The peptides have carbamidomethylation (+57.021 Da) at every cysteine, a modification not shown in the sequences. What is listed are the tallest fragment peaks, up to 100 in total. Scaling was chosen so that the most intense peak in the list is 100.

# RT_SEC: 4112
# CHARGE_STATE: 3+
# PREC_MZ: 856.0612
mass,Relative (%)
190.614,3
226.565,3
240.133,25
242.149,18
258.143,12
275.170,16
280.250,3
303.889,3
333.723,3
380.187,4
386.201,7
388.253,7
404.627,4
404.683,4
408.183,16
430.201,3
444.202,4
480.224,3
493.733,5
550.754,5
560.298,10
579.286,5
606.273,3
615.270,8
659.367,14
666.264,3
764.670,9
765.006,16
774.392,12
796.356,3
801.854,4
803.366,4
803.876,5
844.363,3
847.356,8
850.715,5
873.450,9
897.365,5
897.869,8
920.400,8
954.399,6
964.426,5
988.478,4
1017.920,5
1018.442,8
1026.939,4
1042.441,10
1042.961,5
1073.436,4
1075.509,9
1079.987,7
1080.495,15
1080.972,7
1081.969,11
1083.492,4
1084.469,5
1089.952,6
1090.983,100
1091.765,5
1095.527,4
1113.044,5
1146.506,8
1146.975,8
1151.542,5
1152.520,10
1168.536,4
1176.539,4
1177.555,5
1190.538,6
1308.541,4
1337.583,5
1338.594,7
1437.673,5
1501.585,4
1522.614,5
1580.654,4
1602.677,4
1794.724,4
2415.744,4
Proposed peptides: {"GSLQPGTSHVNEFDSDVDVGDLQK, carrying a sodium ion in place of a proton (+21.982 Da) at an undetermined site": "strong, 90%"}
Protein match: Pancreatic triacylglycerol lipase (Pnlip, Q6P8U6)
Location: 391-414
Neutral mass: 2565.162 Da
Fragment ions:
  275.170 y2
  388.253 y3
  560.298 y5
  659.367 y6
  774.392 y7
  873.450 y8
  988.478 y9
  1075.509 y10
  1190.538 y11
  1602.677 y14
  801.854 y14++
  1042.441 y19++
  1090.983 y20++
  258.143 b3
  386.201 b4
  615.270 b12++
  847.356 b16++
  954.399 b18++
  1089.952 b21++
  1146.506 b22++
  1081.969 y20-H2O++
  240.133 b3-H2O
  606.273 b12-H2O++
  1080.972 b21-H2O++
  242.149 int LQ
  579.286 int PGTSHV

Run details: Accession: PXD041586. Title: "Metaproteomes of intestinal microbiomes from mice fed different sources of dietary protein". Sample conditions: strain: C57BL/6J; material: feces; treatment: 20% casein protein diet. The protease here was trypsin. The mass spectrometer used was Q Exactive HF, with HCD as the fragmentation method.